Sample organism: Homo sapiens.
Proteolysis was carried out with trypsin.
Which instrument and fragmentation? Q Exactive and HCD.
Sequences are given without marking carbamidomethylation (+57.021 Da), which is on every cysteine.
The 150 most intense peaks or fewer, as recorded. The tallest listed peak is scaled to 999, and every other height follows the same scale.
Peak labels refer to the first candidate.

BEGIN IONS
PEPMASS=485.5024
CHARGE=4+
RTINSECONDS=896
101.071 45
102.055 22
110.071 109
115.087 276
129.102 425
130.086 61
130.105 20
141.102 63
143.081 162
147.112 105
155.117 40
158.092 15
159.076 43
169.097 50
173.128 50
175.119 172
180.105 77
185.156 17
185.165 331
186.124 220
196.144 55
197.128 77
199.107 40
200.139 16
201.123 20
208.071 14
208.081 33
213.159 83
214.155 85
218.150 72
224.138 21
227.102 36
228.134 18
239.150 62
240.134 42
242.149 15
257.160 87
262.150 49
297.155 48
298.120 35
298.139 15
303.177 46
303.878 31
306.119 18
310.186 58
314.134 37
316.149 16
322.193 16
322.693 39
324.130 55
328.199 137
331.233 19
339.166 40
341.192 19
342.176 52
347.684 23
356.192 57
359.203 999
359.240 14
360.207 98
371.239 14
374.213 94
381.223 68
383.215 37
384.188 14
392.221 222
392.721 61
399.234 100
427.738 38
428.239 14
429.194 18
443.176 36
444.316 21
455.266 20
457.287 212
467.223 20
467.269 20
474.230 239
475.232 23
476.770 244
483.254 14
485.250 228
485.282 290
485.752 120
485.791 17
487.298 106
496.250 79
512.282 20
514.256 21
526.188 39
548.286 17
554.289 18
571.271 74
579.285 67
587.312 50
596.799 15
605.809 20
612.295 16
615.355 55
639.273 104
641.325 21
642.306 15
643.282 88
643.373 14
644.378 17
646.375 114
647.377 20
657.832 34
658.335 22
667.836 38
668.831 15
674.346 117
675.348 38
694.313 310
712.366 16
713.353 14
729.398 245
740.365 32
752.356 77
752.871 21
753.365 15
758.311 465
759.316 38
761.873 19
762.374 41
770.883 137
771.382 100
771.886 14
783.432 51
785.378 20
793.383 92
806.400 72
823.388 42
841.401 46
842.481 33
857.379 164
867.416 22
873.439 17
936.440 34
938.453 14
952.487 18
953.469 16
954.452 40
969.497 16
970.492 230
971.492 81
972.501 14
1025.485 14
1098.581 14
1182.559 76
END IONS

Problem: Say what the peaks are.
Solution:
imm. Q	101.07
imm. E	102.06
a2	115.09
b2	143.08
y1-NH3	158.09
y1	175.12
y3++	180.11
b6-NH3++	240.13
internal AGK	257.16
y2	262.15
internal PAQ	297.16
internal APE	298.14
b4-H2O	310.19
internal PES	314.13
internal SLD	316.15
b4	328.20
y3-H2O	341.19
y3-NH3	342.18
b11+++	356.19
y3	359.20
y3 isotope	360.21
a5	371.24
b5-H2O	381.22
internal PAQS	384.19
b5	399.23
internal PESE	443.18
y4	474.23
y4 isotope	475.23
y14+++	514.26
internal PESEK	571.27
y5	587.31
y11-NH3++	605.81
internal PAQSLD	612.30
y12++	657.83
y12++ isotope	658.34
b14-H2O++	667.84
y6	674.35
y6 isotope	675.35
b8	712.37
y13-H2O++	713.35
y14-H2O++	761.87
y14-NH3++	762.37
y14++	770.88
y14++ isotope	771.38
y14++ 2nd isotope	771.89
y7-NH3	785.38
y15++	806.40
b9-H2O	823.39
b9	841.40
y8	873.44
y9-NH3	953.47
b10	969.50
y9	970.49
y9 isotope	971.49
y9 2nd isotope	972.50
y10	1098.58

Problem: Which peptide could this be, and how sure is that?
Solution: AAGKAPESEKPAQSLDPSR (0.99)